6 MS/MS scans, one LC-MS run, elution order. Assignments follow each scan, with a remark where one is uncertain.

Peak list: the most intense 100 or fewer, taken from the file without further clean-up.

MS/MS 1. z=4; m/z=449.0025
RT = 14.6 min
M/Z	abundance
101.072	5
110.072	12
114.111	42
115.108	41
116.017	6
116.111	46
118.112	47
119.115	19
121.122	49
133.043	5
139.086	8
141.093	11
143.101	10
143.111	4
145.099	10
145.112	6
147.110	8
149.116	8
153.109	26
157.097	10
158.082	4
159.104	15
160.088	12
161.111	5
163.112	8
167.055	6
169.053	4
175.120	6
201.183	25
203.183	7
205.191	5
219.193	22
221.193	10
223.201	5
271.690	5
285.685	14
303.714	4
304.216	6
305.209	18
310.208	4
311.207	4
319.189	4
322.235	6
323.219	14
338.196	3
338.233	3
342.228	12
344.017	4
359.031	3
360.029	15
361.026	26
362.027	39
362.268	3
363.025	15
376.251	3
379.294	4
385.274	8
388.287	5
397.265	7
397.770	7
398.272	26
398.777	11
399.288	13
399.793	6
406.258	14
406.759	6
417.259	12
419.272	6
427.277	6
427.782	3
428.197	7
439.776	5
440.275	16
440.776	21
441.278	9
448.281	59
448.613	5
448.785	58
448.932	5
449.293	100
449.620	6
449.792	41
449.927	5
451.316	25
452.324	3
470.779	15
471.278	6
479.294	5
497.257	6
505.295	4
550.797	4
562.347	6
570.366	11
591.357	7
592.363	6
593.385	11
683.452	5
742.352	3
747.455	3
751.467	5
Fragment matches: y1 = 451.32, b2 = 570.37, b2(2+) = 285.69, b3 = 683.45, b3(2+) = 342.23, b4(2+) = 406.26, b5(2+) = 470.78, b6(2+) = 550.80, y2-NH3 = 562.35, imm. Q = 101.07, imm. H = 110.07, imm. C(cam) = 133.04, tag reporter = 114.11, tag reporter = 115.11, tag reporter = 116.11, tag reporter = 118.11, tag reporter = 119.12, tag reporter = 121.12, b4(2+) isotope = 406.76, y1 isotope = 452.32, b5(2+) isotope = 471.28
Peptide call: K[+304.2054]HLQEC[+57.0215]NQK[+304.2054]
Confidence: low, 50%
Alternatives: [+304.2054]-KHLQEC[+57.0215]NQK[+304.2054] [very low, 20%]
Precursor neutral mass: 1791.981 Da

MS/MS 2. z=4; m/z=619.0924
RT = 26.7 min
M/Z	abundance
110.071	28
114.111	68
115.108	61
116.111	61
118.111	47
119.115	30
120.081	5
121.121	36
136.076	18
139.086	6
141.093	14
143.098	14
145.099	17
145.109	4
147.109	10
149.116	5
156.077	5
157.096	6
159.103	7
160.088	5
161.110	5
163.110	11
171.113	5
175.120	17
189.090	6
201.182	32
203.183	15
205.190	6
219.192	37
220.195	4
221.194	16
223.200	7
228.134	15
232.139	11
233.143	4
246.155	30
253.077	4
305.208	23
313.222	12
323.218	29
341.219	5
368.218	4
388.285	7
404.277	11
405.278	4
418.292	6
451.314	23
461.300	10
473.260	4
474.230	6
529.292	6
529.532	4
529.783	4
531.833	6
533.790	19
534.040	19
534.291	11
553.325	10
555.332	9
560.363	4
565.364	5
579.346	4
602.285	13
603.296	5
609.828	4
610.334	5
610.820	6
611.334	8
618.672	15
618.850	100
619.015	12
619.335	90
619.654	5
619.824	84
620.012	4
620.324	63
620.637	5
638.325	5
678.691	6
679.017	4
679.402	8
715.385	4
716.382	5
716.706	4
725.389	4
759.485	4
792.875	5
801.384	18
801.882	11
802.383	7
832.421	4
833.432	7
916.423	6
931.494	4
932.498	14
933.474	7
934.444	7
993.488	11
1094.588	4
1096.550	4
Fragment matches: y1 = 451.31, y2 = 565.36, y3 = 679.40, y8(2+) = 638.33, y11(2+) = 801.38, y12(3+) = 678.69, b2 = 171.11, b3 = 228.13, b4 = 341.22, y11-NH3(2+) = 792.88, b13-H2O(2+) = 832.42, a4 = 313.22, imm. H = 110.07, tag reporter = 114.11, tag reporter = 115.11, tag reporter = 116.11, tag reporter = 118.11, tag reporter = 119.12, tag reporter = 121.12, y11(2+) isotope = 801.88, y11(2+) 2nd isotope = 802.38
Peptide call: LGGIVK[+304.2054]PNDGEC[+57.0215]HLNNK[+304.2054]
Confidence: very high, 99%
Alternatives: -
Monoisotopic mass: 2472.3369 Da
Precursor mass error: +1.5 ppm
Bond coverage: 9 of 16
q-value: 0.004
Precursor neutral mass: 2472.340 Da

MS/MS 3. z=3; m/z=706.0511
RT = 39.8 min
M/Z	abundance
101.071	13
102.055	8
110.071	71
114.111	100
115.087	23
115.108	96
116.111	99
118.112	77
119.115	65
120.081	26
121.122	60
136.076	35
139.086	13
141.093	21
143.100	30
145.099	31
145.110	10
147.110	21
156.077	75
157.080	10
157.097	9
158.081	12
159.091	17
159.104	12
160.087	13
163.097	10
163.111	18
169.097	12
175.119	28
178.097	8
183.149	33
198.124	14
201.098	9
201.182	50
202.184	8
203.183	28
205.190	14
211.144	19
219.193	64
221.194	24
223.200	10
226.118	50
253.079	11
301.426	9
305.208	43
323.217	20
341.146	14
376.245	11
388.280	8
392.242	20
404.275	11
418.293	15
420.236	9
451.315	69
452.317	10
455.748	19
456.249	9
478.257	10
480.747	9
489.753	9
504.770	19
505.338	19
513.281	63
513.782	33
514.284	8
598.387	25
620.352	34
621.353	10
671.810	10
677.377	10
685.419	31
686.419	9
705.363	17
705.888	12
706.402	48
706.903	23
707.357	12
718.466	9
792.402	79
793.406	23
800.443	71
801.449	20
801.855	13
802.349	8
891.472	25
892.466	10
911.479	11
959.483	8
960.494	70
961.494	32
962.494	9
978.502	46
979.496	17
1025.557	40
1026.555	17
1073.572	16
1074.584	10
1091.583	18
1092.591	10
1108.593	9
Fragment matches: y1 = 451.32, y2 = 598.39, y3 = 685.42, y4 = 800.44, y6 = 1025.56, y6(2+) = 513.28, b1 = 392.24, b3 = 620.35, b4 = 677.38, b5 = 792.40, b6 = 891.47, b7 = 978.50, b8 = 1091.58, y5-NH3 = 911.48, y5-H2O(2+) = 455.75, y6-NH3(2+) = 504.77, b7-H2O = 960.49, b8-H2O = 1073.57, internal PQN[+0.9840] = 341.15, imm. Q = 101.07, tag reporter = 114.11, tag reporter = 115.11, tag reporter = 116.11, tag reporter = 118.11, tag reporter = 119.12, tag reporter = 121.12, y1 isotope = 452.32, y5-H2O(2+) isotope = 456.25, y6(2+) isotope = 513.78, y6(2+) 2nd isotope = 514.28, b3 isotope = 621.35, y3 isotope = 686.42, b5 isotope = 793.41, y4 isotope = 801.45, b7-H2O isotope = 961.49, b7-H2O 2nd isotope = 962.49, y6 isotope = 1026.56, b8-H2O isotope = 1074.58, b8 isotope = 1092.59
Peptide call: [+304.2054]-SIDGDVSLPQN[+0.9840]SFK[+304.2054]
Confidence: very high, 99%
Alternatives: -
Monoisotopic mass: 2115.1309 Da
Precursor mass error: +0.3 ppm
Bond coverage: 11 of 13
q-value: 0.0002
Protein's organism: Penaeus vannamei
Precursor neutral mass: 2115.131 Da

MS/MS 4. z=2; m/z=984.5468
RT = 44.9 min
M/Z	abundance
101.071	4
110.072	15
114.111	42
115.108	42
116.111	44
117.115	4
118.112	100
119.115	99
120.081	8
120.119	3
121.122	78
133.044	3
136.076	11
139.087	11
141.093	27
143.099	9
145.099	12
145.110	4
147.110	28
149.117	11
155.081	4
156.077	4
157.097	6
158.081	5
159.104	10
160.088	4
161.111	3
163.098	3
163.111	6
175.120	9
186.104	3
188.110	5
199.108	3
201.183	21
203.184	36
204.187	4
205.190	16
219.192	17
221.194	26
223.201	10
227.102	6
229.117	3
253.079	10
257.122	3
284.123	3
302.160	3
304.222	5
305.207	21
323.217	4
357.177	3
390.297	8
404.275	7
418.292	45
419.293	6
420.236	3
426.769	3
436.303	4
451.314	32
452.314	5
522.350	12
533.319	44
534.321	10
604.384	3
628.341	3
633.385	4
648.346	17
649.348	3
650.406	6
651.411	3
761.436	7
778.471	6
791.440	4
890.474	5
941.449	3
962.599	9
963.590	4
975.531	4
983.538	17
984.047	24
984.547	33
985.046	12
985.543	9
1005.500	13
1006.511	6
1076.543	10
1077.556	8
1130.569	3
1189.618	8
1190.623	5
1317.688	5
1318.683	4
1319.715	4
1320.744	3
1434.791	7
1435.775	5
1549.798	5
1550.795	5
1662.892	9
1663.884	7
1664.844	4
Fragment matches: y1 = 451.31, y2 = 522.35, y3 = 650.41, y4 = 778.47, y6 = 962.60, y10 = 1434.79, y11 = 1549.80, b1 = 418.29, b2 = 533.32, b3 = 648.35, b4 = 761.44, b5 = 890.47, b6 = 1005.50, b7 = 1076.54, b8 = 1189.62, b9 = 1317.69, y3-NH3 = 633.39, a1 = 390.30, precursor-NH3(2+) = 975.53, precursor(2+) = 984.05, imm. Q = 101.07, tag reporter = 114.11, tag reporter = 115.11, tag reporter = 116.11, tag reporter = 117.12, tag reporter = 118.11, tag reporter = 119.12, tag reporter = 120.12, tag reporter = 121.12, b1 isotope = 419.29, y1 isotope = 452.31, b2 isotope = 534.32, b3 isotope = 649.35, y3 isotope = 651.41, precursor(2+) isotope = 984.55, precursor(2+) 2nd isotope = 985.05, precursor(2+) 3rd isotope = 985.54, b6 isotope = 1006.51, b8 isotope = 1190.62, b9 isotope = 1318.68, y11 isotope = 1550.80
Peptide call: [+304.2054]-LN[+0.9840]DLEDALQQAK[+304.2054] via the M+1 peak
Confidence: high, 90%
Alternatives: -
Monoisotopic mass: 1966.0832 Da
Bond coverage: 11 of 11
Protein's organism: Homo sapiens
Precursor neutral mass: 1967.079 Da (M+1 peak)

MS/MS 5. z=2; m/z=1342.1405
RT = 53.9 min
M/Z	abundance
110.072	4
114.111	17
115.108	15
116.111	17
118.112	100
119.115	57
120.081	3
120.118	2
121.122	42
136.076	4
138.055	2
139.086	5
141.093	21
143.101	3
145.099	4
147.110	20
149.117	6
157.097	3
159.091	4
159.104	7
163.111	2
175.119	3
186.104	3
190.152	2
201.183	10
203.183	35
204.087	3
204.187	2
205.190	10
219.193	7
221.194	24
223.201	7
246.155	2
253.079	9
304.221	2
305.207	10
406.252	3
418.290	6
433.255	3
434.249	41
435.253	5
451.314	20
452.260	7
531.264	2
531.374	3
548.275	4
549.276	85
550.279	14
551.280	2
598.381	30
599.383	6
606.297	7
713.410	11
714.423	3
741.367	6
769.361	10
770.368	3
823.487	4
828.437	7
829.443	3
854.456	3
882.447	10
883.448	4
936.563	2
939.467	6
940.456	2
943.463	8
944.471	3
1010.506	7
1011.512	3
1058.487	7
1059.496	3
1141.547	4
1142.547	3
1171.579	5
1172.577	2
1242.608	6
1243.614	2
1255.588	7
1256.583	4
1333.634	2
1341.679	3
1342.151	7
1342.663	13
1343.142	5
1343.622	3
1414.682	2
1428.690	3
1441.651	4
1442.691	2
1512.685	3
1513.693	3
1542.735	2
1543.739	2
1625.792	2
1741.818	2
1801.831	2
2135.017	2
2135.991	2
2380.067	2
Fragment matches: y1 = 451.31, y2 = 598.38, y3 = 713.41, y4 = 828.44, y5 = 943.46, y6 = 1058.49, y7 = 1171.58, y8 = 1242.61, y9 = 1428.69, y10 = 1542.74, y13 = 1801.83, y16 = 2135.02, b1 = 434.25, b2 = 549.28, b3 = 606.30, b4 = 769.36, b5 = 882.45, b6 = 939.47, b7 = 1010.51, b8 = 1141.55, b9 = 1255.59, b10 = 1441.65, b11 = 1512.69, b12 = 1625.79, b2-H2O = 531.26, a1 = 406.25, a4 = 741.37, a5 = 854.46, imm. Y = 136.08, imm. W = 159.09, tag reporter = 114.11, tag reporter = 115.11, tag reporter = 116.11, tag reporter = 118.11, tag reporter = 119.12, tag reporter = 120.12, tag reporter = 121.12, b1 isotope = 435.25, b2 isotope = 550.28, b2 2nd isotope = 551.28, y2 isotope = 599.38, b4 isotope = 770.37, y4 isotope = 829.44, b5 isotope = 883.45, y5 isotope = 944.47, b7 isotope = 1011.51, y6 isotope = 1059.50, b8 isotope = 1142.55, y7 isotope = 1172.58, y8 isotope = 1243.61, b9 isotope = 1256.58, b11 isotope = 1513.69, y10 isotope = 1543.74
Peptide call: [+304.2054]-EN[+0.9840]GYLGAMNWAIDDDDFK[+304.2054]
Confidence: very high, 99%
Alternatives: -
Monoisotopic mass: 2682.2733 Da
Precursor mass error: -2.6 ppm
Bond coverage: 17 of 17
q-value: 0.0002
Protein's organism: Penaeus vannamei
Precursor neutral mass: 2682.266 Da

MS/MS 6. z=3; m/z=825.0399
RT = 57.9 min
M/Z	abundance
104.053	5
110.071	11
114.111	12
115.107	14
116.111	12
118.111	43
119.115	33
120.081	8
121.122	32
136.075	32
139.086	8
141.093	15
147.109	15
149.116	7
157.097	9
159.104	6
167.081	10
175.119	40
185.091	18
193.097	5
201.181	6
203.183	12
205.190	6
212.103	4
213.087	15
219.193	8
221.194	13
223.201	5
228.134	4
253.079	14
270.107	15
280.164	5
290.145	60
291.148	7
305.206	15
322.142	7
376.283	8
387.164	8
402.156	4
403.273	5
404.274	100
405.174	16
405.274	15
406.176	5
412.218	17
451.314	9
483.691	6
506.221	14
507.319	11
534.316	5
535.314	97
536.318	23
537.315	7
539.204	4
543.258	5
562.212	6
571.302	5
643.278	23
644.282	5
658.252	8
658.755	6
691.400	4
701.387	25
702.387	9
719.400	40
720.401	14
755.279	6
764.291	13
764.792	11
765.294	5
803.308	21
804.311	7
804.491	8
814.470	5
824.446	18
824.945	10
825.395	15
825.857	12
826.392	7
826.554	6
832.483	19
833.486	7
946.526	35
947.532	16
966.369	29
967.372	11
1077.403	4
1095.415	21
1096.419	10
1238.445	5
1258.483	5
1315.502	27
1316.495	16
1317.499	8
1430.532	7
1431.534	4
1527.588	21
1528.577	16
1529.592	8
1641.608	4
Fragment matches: y1 = 175.12, y2 = 290.15, y3 = 405.17, y4 = 506.22, y5 = 643.28, y5(2+) = 322.14, y6 = 803.31, y6(2+) = 402.16, y7 = 966.37, y7(2+) = 483.69, y8 = 1095.42, y9 = 1258.48, y10 = 1315.50, y10(2+) = 658.25, y11 = 1430.53, y12 = 1527.59, y12(2+) = 764.29, y13 = 1641.61, b1 = 404.27, b2 = 535.31, b4 = 719.40, b5 = 832.48, b6 = 946.53, y3-H2O = 387.16, y8-H2O = 1077.40, y8-H2O(2+) = 539.20, y12-H2O(2+) = 755.28, b4-H2O = 701.39, b5-H2O = 814.47, a1 = 376.28, a2 = 507.32, a5 = 804.49, internal PS-CO = 157.10, internal PS-H2O = 167.08, internal PS = 185.09, internal NP = 212.10, internal PD = 213.09, internal IN = 228.13, internal PDG = 270.11, internal PSIN = 412.22, internal PDGYE = 562.21, imm. M = 104.05, imm. H = 110.07, imm. Y = 136.08, tag reporter = 114.11, tag reporter = 115.11, tag reporter = 116.11, tag reporter = 118.11, tag reporter = 119.12, tag reporter = 121.12, y2 isotope = 291.15, b1 isotope = 405.27, y3 isotope = 406.18, b2 isotope = 536.32, y5 isotope = 644.28, y10(2+) isotope = 658.76, b4-H2O isotope = 702.39, b4 isotope = 720.40, y12(2+) isotope = 764.79, y12(2+) 2nd isotope = 765.29, y6 isotope = 804.31, b5 isotope = 833.49, b6 isotope = 947.53, y7 isotope = 967.37, y8 isotope = 1096.42, y10 isotope = 1316.50, y10 2nd isotope = 1317.50, y11 isotope = 1431.53
Peptide call: [+304.2054]-VMPSINPDGYEYC[+57.0215]HTDDR
Confidence: very high, 99%
Alternatives: -
Monoisotopic mass: 2472.0993 Da
Precursor mass error: -0.6 ppm
Bond coverage: 16 of 17
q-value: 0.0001
Protein's organism: Penaeus vannamei
Precursor neutral mass: 2472.098 Da

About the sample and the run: This sample is of Penaeus vannamei origin. Shrimp (Penaeus vannamei) were injected with dsRNA against interferon regulatory factor (PvIRF) or control EGFP dsRNA, then infected with white spot syndrome virus 12 h later. Hepatopancreas was collected 12 h after infection, pooled into three subgroups per group, and profiled by iTRAQ quantitative proteomics. Sample conditions: material: hepatopancreas; treatment: white spot syndrome virus infection; time: 12 h post infection. The protease used was trypsin. MS instrument: Q Exactive HF.